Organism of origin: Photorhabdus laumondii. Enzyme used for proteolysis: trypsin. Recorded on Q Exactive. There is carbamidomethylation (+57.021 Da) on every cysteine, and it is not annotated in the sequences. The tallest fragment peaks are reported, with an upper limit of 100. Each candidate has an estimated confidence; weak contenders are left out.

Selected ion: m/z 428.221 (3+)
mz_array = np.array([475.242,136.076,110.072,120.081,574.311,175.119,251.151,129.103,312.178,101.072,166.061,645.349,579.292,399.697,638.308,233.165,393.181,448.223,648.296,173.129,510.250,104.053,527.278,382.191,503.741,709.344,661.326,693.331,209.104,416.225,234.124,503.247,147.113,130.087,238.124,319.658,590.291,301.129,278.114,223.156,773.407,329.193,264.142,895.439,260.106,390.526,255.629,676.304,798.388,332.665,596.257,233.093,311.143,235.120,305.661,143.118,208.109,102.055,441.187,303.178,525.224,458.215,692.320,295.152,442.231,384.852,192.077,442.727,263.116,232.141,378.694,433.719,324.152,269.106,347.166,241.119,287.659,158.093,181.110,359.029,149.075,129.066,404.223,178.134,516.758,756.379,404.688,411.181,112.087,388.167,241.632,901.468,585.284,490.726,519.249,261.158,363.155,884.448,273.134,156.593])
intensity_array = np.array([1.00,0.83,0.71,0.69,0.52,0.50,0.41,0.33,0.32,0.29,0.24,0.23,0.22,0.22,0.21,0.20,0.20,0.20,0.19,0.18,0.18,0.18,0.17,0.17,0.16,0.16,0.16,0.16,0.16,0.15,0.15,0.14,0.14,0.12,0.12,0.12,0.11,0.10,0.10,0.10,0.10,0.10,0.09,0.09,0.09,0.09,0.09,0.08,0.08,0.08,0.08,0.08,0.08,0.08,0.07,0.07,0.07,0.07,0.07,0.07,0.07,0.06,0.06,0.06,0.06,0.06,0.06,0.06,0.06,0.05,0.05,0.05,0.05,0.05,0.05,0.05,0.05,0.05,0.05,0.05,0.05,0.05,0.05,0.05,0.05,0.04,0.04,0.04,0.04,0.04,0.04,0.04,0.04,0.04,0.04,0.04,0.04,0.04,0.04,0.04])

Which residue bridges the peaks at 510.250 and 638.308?
A gap of 128.058 fits glutamine (Q), residue mass 128.059.

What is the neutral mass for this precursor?
1281.641 Da, obtained as 3 × (m/z − 1.00728).

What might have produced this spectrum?
LHMQQAVYHR
Certainty: 99%

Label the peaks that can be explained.
101.072	imm Q
104.053	imm M
110.072	imm H
112.087	imm R-NH3
136.076	imm Y
156.593	y2^2
158.093	y1-NH3
175.119	y1
223.156	a2
238.124	y3^2
251.151	b2
255.629	b4^2
260.106	internal MQ
269.106	internal HM
273.134	internal YH-CO
287.659	y4^2
295.152	y2-NH3
301.129	internal YH
311.143	b5-NH3^2
312.178	y2
319.658	b5^2
378.694	y6-NH3^2
382.191	b3
388.167	internal MQQ
390.526	y9^3
442.727	y7-NH3^2
458.215	y3-NH3
475.242	y3
510.250	b4
516.758	y8^2
525.224	internal HMQQ
574.311	y4
585.284	y9^2
638.308	b5
645.349	y5
692.320	b6-NH3
709.344	b6
756.379	y6-NH3
773.407	y6
901.468	y7